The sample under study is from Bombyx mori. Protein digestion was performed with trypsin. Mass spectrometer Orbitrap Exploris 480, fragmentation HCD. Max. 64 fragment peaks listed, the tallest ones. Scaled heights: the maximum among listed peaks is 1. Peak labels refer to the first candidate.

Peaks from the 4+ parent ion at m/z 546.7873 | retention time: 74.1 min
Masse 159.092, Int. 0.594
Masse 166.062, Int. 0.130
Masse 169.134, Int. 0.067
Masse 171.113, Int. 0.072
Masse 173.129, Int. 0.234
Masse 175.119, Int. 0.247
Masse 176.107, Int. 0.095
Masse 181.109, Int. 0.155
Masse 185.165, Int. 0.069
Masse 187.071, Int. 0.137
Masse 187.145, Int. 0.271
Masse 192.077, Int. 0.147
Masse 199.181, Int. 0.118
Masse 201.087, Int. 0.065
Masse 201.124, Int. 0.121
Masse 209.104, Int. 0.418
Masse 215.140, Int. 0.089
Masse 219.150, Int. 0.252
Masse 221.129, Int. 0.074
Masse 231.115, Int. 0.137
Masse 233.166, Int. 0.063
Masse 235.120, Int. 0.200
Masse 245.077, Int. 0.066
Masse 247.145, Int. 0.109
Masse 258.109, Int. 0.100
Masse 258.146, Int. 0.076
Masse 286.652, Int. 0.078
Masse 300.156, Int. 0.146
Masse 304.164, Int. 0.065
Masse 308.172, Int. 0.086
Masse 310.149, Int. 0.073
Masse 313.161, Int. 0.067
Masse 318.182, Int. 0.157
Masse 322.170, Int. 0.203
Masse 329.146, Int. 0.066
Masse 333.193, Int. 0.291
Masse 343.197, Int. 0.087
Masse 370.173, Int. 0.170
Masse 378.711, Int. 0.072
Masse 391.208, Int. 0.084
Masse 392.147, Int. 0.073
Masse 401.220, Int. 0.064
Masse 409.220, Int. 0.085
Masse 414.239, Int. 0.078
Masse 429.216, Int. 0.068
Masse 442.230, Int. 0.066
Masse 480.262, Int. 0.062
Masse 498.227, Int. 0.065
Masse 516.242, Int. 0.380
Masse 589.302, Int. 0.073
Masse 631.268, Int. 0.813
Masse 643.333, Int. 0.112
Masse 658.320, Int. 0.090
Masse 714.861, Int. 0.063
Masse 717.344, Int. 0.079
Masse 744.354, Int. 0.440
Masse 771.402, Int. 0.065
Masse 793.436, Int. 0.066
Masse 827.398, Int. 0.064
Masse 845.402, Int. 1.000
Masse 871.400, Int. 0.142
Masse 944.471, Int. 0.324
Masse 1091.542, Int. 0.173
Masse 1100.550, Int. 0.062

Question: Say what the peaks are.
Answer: 333.19: y2, 480.26: y3, 871.40: y6, 1100.55: y8, 658.32: y10 2+, 714.86: y11 2+, 771.40: y12 2+, 209.10: b2, 310.15: b3, 409.22: b4, 643.33: b6, 322.17: b6 2+, 378.71: b7 2+, 370.17: y5-NH3 2+, 391.21: b4-H2O, 313.16: b6-H2O 2+, 181.11: a2, 392.15: int DEF, 159.09: immonium W

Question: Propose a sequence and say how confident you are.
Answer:
1. AHTVPHIISQTKDEFFWK, high

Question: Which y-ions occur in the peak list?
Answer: y2, y3, y6, y8, y10, y11 and y12.

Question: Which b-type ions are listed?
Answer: b2, b3, b4, b6 and b7.

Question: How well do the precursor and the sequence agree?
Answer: Calc. m/z 546.7864, error +1.7 ppm.